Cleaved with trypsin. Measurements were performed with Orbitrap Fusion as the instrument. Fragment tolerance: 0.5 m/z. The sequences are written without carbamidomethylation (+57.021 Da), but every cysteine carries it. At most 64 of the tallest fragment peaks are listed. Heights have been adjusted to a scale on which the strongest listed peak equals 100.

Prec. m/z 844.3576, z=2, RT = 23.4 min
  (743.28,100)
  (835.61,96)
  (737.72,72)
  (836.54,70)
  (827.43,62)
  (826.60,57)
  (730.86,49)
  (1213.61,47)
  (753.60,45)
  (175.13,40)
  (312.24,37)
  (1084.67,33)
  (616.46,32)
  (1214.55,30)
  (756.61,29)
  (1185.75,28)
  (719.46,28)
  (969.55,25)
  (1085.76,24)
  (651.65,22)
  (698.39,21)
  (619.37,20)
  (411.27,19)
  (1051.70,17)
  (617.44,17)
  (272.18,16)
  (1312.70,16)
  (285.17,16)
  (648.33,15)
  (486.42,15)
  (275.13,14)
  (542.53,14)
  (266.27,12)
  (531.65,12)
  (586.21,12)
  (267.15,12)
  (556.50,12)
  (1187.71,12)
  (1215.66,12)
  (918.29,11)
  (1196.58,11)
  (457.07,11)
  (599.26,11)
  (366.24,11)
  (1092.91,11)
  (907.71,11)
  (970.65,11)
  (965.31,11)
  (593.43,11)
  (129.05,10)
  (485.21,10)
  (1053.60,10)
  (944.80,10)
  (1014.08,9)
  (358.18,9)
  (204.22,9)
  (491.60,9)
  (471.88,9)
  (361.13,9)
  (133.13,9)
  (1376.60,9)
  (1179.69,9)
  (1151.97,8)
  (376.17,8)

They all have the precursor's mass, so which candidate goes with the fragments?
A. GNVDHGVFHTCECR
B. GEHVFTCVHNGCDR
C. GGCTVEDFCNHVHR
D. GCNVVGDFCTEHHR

Best fit: C
Tally of matched b and y ions: 3 for A, 2 for B, 13 for C and 3 for D.

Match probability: 0.99
Explained peaks: 175.13 y1, 312.24 y2, 411.27 y3, 969.55 y7, 485.21 y7^2+, 1084.67 y8, 1213.61 y9, 1312.70 y10, 275.13 b3, 376.17 b4, 719.46 b7, 1376.60 b12, 1196.58 y9-17, 358.18 b4-18, 457.07 b5-18, 586.21 b6-18, 835.61 parent-18^2+, 970.65 y7 isotope, 1085.76 y8 isotope, 1214.55 y9 isotope